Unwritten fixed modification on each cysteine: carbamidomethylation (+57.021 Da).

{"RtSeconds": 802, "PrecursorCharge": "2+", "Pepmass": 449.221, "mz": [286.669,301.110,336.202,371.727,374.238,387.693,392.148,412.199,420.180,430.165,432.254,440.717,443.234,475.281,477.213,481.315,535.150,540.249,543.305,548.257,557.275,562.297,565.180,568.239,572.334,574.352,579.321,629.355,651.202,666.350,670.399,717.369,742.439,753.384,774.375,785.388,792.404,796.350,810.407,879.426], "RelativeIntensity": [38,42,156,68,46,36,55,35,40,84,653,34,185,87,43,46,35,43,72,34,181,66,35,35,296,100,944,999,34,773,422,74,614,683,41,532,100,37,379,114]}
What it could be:
* SGSSFGLSR (firm)
Modifications: none | Calculated mass: 896.4352 Da | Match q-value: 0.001 | Taxon: Periconia digitata | Residues the ladder does not order: G6-R9
Explained peaks: 432.25 y4, 579.32 y5, 666.35 y6, 753.38 y7, 810.41 y8, 562.30 y5-17, 301.11 b4-18

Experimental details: The biological material was derived from Periconia digitata. Sample conditions: strain: Y3 (CNCM I-4278); material: mycelium. Protease: trypsin. What were the spectra measured on? timsTOF Pro.